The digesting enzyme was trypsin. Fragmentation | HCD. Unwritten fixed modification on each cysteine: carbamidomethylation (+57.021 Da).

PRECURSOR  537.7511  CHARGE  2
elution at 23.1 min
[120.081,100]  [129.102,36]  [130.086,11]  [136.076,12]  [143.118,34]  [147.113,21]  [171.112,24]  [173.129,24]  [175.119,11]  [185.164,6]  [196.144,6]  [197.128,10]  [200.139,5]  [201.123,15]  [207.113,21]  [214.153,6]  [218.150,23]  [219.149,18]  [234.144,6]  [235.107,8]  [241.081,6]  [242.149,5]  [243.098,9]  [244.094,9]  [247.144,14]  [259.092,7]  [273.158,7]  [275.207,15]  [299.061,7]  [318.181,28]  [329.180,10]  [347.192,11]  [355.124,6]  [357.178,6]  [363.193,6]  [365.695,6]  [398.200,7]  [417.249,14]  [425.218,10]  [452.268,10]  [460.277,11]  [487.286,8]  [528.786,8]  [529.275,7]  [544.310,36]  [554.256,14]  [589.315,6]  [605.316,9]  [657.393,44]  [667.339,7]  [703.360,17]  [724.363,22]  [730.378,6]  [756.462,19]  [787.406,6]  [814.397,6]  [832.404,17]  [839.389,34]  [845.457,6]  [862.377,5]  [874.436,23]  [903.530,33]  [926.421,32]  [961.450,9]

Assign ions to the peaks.
| m/z | ion |
|---|---|
| 147.113 | y1 +K |
| 218.150 | y2 +A |
| 347.192 | y3 +E |
| 460.277 | y4 +L |
| 589.315 | y5 +E |
| 703.360 | y6 +N |
| 832.404 | y7 +E |
| 961.450 | y8 +E |
| 243.098 | b2 +(+42.01)-AE |
| 129.102 | y1-H2O |
| 130.086 | y1-NH3 |
| 200.139 | y2-H2O |
| 201.123 | y2-NH3 |
| 329.180 | y3-H2O |
| 814.397 | y7-H2O |

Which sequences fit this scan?
* (+42.01)-AEENELEAK: 99%
Probable co-eluting peptide: AVFVIGPDKK (2+), giving b2 171.112, y2 275.207, b3 318.181, b4 417.249, y4 487.286, y5 544.310, y6 657.393, y7 756.462, y8 903.530